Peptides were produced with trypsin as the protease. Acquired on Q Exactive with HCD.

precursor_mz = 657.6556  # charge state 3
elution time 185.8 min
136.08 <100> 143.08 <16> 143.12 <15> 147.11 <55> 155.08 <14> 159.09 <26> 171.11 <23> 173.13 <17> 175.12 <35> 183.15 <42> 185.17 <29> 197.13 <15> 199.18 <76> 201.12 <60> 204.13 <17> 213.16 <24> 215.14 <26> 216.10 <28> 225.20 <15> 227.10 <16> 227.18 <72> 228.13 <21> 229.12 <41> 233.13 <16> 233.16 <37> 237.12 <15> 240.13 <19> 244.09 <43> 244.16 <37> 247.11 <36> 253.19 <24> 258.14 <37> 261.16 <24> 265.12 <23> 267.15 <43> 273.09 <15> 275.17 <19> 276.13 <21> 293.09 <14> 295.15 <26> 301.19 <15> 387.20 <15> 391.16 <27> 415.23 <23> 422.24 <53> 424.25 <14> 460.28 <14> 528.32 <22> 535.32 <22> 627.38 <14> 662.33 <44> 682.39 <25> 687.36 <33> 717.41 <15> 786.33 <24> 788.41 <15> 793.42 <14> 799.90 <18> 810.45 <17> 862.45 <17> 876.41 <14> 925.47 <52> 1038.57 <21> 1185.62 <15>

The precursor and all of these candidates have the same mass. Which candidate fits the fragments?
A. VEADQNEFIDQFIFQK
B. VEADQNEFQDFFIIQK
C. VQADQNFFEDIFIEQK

VEADQNEFIDQFIFQK, listed as A. Count of matched b and y ions: 11 for A, 6 for B and 3 for C.

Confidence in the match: 99%
Peaks accounted for:
- y1+, 147.11
- a2+, 201.12
- b2+, 229.12
- y2-NH3+, 258.14
- y2+, 275.17
- int(NEF), 391.16
- y3+, 422.24
- y4+, 535.32
- y5+, 682.39
- b7+, 786.33
- y6-NH3+, 793.42
- y6+, 810.45
- y7+, 925.47
- y8+, 1038.57
- y9+, 1185.62